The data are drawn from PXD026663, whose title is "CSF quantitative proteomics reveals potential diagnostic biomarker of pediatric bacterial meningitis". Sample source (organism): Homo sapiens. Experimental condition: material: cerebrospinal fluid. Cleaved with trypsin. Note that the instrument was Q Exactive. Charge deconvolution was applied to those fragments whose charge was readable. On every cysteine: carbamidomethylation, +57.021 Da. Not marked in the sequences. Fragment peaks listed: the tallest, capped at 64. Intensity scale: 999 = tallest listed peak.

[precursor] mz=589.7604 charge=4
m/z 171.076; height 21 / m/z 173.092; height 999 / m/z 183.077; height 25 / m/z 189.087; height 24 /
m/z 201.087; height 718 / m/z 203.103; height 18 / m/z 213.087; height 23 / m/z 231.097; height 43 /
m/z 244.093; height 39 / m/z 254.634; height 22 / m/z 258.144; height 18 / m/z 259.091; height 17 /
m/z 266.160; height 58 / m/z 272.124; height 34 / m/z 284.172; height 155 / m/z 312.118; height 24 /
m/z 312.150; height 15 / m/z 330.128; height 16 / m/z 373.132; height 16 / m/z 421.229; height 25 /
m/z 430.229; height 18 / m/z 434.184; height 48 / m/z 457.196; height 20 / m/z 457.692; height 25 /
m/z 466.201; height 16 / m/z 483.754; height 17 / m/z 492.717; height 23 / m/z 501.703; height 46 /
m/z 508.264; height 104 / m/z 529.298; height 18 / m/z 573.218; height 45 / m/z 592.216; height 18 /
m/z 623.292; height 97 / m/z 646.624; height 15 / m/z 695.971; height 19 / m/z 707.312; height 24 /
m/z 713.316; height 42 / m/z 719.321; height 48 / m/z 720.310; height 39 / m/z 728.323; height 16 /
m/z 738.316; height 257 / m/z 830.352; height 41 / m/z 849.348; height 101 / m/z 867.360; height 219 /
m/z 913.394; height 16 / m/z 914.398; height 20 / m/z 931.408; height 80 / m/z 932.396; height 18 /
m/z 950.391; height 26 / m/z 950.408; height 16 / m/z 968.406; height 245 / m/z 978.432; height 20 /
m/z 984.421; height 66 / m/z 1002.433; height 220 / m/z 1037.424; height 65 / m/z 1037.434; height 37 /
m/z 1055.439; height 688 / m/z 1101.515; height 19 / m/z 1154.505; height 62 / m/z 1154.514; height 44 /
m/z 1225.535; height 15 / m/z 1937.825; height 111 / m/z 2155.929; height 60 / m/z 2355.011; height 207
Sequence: AEAEENEKETAVSTEDDSHHK
Match confidence: confident
Also possible: none in contention
Molecular formula: C94H146N28O43
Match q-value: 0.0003
Protein match: SPARC-like protein 1 (SPARCL1, Q14515)
Organism: Homo sapiens
Explained peaks:
int. ST-H2O	171.076
a2	173.092
b2-H2O	183.077
int. ST	189.087
b2	201.087
int. ET-CO	203.103
int. ET-H2O	213.087
int. ET	231.097
int. EN	244.093
y4++	254.634
int. EK	258.144
int. EE	259.091
y2-H2O	266.160
b3	272.124
y2	284.172
int. EAE-H2O	312.118
y5++	312.150
int. EAE	330.128
int. EEN	373.132
y3	421.229
int. KETA	430.229
y7++	434.184
y4	508.264
y5	623.292
y19+++	719.321
y6-H2O	720.310
y13++	728.323
y6	738.316
y7-H2O	849.348
y7	867.360
y8-H2O	950.391
y8	968.406
y17++	978.432
y9-H2O	1037.424
y9	1055.439
y10	1154.505
y11	1225.535
y17-H2O	1937.825
y19	2155.929